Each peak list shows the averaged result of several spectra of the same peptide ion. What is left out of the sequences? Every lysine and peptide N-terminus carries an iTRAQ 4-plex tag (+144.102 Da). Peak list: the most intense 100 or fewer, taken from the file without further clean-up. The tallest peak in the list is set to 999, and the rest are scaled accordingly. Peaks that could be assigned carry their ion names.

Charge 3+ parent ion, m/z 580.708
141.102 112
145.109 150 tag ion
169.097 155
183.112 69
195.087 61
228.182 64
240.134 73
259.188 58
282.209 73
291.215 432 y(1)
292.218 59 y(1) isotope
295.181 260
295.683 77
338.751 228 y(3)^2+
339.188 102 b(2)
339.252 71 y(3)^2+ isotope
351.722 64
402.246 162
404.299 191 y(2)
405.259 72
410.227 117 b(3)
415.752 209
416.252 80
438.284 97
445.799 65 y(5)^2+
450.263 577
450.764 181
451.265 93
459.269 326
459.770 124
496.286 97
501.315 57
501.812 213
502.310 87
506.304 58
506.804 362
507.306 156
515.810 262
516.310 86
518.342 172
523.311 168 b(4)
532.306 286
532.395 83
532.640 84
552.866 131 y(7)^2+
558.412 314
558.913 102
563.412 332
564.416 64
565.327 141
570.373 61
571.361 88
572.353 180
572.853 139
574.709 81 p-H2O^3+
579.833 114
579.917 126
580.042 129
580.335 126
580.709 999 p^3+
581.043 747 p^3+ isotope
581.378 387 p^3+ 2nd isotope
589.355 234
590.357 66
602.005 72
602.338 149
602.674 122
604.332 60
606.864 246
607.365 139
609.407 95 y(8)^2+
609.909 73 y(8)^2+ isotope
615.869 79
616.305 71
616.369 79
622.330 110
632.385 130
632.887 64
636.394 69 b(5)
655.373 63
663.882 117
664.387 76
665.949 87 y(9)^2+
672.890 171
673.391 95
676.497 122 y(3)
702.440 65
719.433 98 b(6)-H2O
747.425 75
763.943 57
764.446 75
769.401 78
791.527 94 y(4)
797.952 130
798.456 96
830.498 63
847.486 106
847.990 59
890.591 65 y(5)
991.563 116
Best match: GHALLTLVDKIK
Posterior probability: 99%
Close rivals: nothing close
Calculated monoisotopic mass: 1739.1035 Da
Bond coverage: 9 of 11

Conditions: Material from Plasmodium falciparum was analysed. The technique used to fragment the peptides was HCD.